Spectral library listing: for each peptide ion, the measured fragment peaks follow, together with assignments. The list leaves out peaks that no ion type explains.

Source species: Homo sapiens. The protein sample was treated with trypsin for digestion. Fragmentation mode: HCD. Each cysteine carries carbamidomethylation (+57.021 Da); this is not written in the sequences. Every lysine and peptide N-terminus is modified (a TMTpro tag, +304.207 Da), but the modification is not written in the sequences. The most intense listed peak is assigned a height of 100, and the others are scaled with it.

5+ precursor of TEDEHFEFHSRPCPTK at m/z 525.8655
110.071	100	Imm-H
120.081	29	Imm-F
285.134	4	int. HF
305.214	7	tag ion
406.263	5	b1
451.321	27	y1
458.720	15	b5++
511.246	6	int. RPCP
532.257	5	b6++
535.307	5	b2
552.369	9	y2
575.322	9	y7++
596.776	8	b7++
650.335	19	b3
661.299	8	b8-H2O++
779.375	19	b4
How sure: very strong

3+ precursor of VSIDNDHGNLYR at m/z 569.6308
110.071	100	Imm-H
136.075	15	Imm-Y
144.078	7	int. GN-CO
158.092	8	y1-NH3
172.072	7	int. GN
175.119	32	y1
305.214	8	tag ion
321.155	7	y2-NH3
338.182	8	y2
376.289	7	a1
380.198	15	y6++
404.284	24	b1
451.265	5	y3
473.306	7	b2-H2O
491.316	34	b2
565.308	9	y4
604.401	7	b3
622.329	64	y5
719.427	18	b4
759.387	33	y6
948.497	14	b6
988.458	7	y8
1103.483	7	y9
1303.599	6	y11
How sure: very strong

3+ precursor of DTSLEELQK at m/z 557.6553
215.139	11	int. LE-CO
241.081	13	int. EE-H2O
242.150	5	int. LQ
243.134	10	int. LE
259.092	17	int. EE
281.680	12	y2-NH3++
305.215	19	tag ion
420.244	16	b1
451.322	100	y1
521.292	13	b2
561.371	9	y2-H2O
562.355	41	y2-NH3
579.381	58	y2
580.328	10	a3
590.313	40	b3-H2O
608.323	89	b3
692.466	15	y3
693.409	20	a4
703.395	10	b4-H2O
721.407	69	b4
821.511	6	y4
850.450	64	b5
951.497	11	a6
979.492	53	b6
How sure: very strong

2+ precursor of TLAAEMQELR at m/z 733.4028
158.092	26	y1-NH3
175.119	100	y1
271.176	32	y2-NH3
288.203	98	y2
305.215	28	tag ion
406.263	37	b1
519.346	26	b2
590.385	36	b3
661.421	44	b4
676.343	66	y5
790.463	94	b5
921.505	30	b6
947.458	31	y8
1060.541	42	y9
1161.588	23	b8-NH3
1178.607	20	b8
How sure: very strong

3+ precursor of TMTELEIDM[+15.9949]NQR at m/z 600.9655
175.119	15	y1
215.139	13	int. EL-CO
231.097	5	int. TE
243.134	9	int. EL
286.151	5	y2-NH3
303.176	5	y2
305.215	5	tag ion
400.193	4	y3-NH3
406.264	26	b1
417.220	9	y3
500.256	28	y4-CH4SO
509.307	4	a2
537.304	27	b2
564.254	15	y4
610.356	4	a3
615.283	47	y5-CH4SO
620.340	24	b3-H2O
638.351	28	b3
679.281	32	y5
728.366	40	y6-CH4SO
739.398	16	a4
749.383	10	b4-H2O
767.393	100	b4
792.364	21	y6
852.482	4	a5
857.409	27	y7-CH4SO
880.476	15	b5
921.407	12	y7
970.493	11	y8-CH4SO
1009.518	16	b6
How sure: very strong

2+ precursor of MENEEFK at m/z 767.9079
305.215	100	tag ion
408.261	24	a1
436.256	64	b1
451.320	97	y1
537.301	22	a2
565.297	49	b2
598.388	77	y2
679.339	38	b3
727.434	43	y3
780.390	29	a4
808.384	82	b4
856.476	21	y4
909.426	22	a5
937.424	95	b5
970.514	35	y5
1084.496	48	b6
1099.558	23	y6
How sure: very strong